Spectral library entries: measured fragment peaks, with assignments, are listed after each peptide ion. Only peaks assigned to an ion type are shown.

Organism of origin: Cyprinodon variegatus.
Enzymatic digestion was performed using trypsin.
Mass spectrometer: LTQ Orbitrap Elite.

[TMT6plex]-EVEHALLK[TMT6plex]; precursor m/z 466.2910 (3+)
• 102.054 → 4 = immonium E,
• 110.071 → 74 = immonium H,
• 157.134 → 3 = AL-CO internal,
• 181.109 → 1 = HA-CO internal,
• 185.128 → 1 = AL internal,
• 209.103 → 3 = HA internal,
• 230.170 → 15 = tag ion,
• 267.109 → 2 = EH internal,
• 331.218 → 4 = a1,
• 359.213 → 20 = b1,
• 376.276 → 29 = y1,
• 430.286 → 8 = a2,
• 458.281 → 25 = b2,
• 489.360 → 35 = y2,
• 559.329 → 20 = a3,
• 587.324 → 100 = b3,
• 602.444 → 20 = y3,
• 673.481 → 15 = y4,
• 696.386 → 17 = a4,
• 706.370 → 4 = b4-H2O,
• 724.382 → 60 = b4,
• 767.419 → 5 = a5,
• 795.423 → 11 = b5
Conf.: 99%

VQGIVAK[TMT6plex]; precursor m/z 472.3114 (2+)
• 101.070 → 6 = immonium Q,
• 200.139 → 8 = a2,
• 211.108 → 17 = b2-NH3,
• 228.135 → 47 = b2,
• 230.170 → 84 = tag ion,
• 268.129 → 6 = b3-NH3,
• 270.181 → 6 = GIV internal,
• 285.156 → 63 = b3,
• 299.171 → 9 = QGI internal,
• 370.246 → 3 = a4,
• 376.276 → 62 = y1,
• 398.240 → 3 = b4,
• 430.287 → 3 = y2-NH3,
• 447.312 → 99 = y2,
• 546.381 → 100 = y3,
• 659.466 → 13 = y4,
• 716.487 → 57 = y5,
• 827.515 → 7 = y6-NH3
Conf.: 98%